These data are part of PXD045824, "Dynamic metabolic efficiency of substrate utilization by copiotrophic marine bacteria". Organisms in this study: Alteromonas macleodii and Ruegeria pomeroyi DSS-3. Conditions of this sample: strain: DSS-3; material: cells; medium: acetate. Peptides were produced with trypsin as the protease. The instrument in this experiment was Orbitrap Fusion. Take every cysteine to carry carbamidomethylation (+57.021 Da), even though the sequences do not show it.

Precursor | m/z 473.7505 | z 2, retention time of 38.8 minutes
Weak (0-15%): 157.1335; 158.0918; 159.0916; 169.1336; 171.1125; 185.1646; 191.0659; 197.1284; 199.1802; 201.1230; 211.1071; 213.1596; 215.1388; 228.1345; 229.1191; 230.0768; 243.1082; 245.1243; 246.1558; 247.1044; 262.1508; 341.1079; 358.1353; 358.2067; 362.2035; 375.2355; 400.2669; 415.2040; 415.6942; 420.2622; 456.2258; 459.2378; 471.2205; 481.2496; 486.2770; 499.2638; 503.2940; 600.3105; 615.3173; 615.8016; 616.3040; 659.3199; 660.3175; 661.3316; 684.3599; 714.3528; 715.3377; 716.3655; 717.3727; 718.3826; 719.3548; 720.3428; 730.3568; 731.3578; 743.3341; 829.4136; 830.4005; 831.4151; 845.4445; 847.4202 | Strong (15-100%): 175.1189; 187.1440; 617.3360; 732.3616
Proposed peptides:
1) TIDNQISR: 0.99
Modified residues: none
Formula: C38H67N13O15
Calculated mass: 945.4880 Da
Error: -1.6 ppm
Bond coverage: 7 of 7
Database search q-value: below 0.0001
Protein match: Regulatory protein VirG (SPOA0357, Q5LKM4)
Protein positions: 201-208
Observed mass: 945.486 Da
Residues whose order the peaks leave open: none
Ions assigned: y1 = 175.12; y2 = 262.15; y3 = 375.24; y4 = 503.29; y5 = 617.34; y6 = 732.36; y7 = 845.44; b2 = 215.14; y1-NH3 = 158.09; y2-NH3 = 245.12; y3-NH3 = 358.21; y5-NH3 = 600.31; y6-H2O = 714.35; y6-NH3 = 715.34; b2-H2O = 197.13; a2 = 187.14; int(IS) = 201.12; int(ID) = 229.12; int(DN) = 230.08; int(NQ) = 243.11; int(DNQ) = 358.14; int(IDNQ) = 471.22